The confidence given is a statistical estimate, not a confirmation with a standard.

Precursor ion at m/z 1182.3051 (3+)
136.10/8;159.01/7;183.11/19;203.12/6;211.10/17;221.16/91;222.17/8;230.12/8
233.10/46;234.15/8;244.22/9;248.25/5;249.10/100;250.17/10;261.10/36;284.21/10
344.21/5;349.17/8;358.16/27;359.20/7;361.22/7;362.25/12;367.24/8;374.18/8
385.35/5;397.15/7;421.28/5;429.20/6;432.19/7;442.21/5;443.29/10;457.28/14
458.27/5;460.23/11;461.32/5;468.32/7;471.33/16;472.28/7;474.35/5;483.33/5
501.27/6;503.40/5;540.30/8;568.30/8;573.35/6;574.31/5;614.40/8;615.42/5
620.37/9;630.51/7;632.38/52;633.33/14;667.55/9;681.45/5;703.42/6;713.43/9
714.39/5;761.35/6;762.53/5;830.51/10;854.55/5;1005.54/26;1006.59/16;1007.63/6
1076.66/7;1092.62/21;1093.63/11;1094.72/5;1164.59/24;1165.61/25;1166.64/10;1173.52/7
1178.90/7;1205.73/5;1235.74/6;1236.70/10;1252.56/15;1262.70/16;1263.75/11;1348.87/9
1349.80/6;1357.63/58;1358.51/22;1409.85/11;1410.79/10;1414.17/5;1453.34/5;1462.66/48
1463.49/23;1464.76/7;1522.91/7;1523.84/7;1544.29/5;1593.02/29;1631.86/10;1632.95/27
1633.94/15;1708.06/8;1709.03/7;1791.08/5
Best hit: TFIPYPLPLFVYSWIGKLFGLSPFEPWTTK
Chance of being right: 99%
Modifications: none | Elemental formula: C181H254N34O40 | Monoisotopic mass: 3543.8887 Da | Mass error: +1.4 ppm | Intensity explained: 48% | Bond coverage: 17 of 29 | From protein: NADH dehydrogenase [ubiquinone] 1 alpha subcomplex subunit 9, mitochondrial (Ndufa9, Q9DC69) | Species: Mus musculus
Fragment ions: b2+ = 249.10; a2+ = 221.16; y23++ = 1357.63; y5+ = 632.38; y25++ = 1462.66; y14-H2O+ = 1632.95; y8+ = 1005.54; y9+ = 1092.62; y11+ = 1262.70; y8+ iso1 = 1006.59; y21++ = 1252.56; y5+ iso1 = 633.33; b3+ = 362.25; y11+ iso1 = 1263.75; y9+ iso1 = 1093.63; y12+ = 1409.85; y12+ iso1 = 1410.79; imm(Y) = 136.10; y3+ = 349.17; y5-H2O+ = 614.40; y15+ = 1708.06; y15+ iso1 = 1709.03; imm(W) = 159.01; y20++ = 1178.90; y13+ = 1522.91; y13+ iso1 = 1523.84; y6+ = 761.35; y8++ = 503.40; y10+ = 1205.73; b3-H2O+ = 344.21; y15++ = 854.55; y2+ = 248.25; y25-H2O++ = 1453.34

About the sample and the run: Biological source: Mus musculus. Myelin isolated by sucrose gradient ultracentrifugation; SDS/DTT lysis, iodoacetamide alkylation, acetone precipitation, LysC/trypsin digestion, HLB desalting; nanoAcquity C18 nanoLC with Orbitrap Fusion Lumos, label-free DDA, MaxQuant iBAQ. Sample conditions: strain: C57BL/6J; material: sciatic nerve myelin fraction (pooled nerves); extract: myelin isolated by sucrose gradient ultracentrifugation. The proteins were cleaved with trypsin. For these measurements the instrument was Orbitrap Fusion Lumos and fragmentation was done by HCD. Fragments were measured at unit resolution, so match them within 0.5 m/z.